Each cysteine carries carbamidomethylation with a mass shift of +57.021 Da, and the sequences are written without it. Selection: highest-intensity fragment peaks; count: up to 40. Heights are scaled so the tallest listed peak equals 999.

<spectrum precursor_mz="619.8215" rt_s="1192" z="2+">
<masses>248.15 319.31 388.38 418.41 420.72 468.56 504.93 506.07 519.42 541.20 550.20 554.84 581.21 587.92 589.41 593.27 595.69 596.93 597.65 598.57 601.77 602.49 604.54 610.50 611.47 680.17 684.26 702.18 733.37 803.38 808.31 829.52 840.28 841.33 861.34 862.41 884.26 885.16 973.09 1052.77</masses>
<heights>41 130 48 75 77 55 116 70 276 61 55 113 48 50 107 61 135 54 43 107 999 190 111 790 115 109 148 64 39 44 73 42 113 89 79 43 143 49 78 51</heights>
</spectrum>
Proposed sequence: ETM[+15.9949]QTLTVATK, secure
Modifications: oxidation on M3
Elemental formula: C51H91N13O20S
Calculated monoisotopic mass: 1237.6224 Da
Error: +4.9 ppm
Matched intensity: 32%
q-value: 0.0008
From protein: Kinesin-like protein, putative (Tb11.01.2530, Q383K3)
Protein positions: 328-338
Species: Trypanosoma brucei
Observed mass: 1237.628 Da
Residues the ladder does not order: E1-T2, M3-Q4, T5-L6, T10-K11
Fragment assignments:
  248.15 y2
  319.31 y3
  418.41 y4
  504.93 y9(2+)
  519.42 y5
  589.41 b5-H2O
  610.50 prec-H2O(2+)
  733.37 y7
  803.38 b7-H2O

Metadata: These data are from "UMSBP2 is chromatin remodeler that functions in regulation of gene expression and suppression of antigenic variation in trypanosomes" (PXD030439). This sample is of Trypanosoma brucei origin. enzyme=trypsin. The measurements used LTQ Orbitrap as the mass spectrometer and CID for fragmentation. The fragment scans are low resolution (about ±0.5 m/z).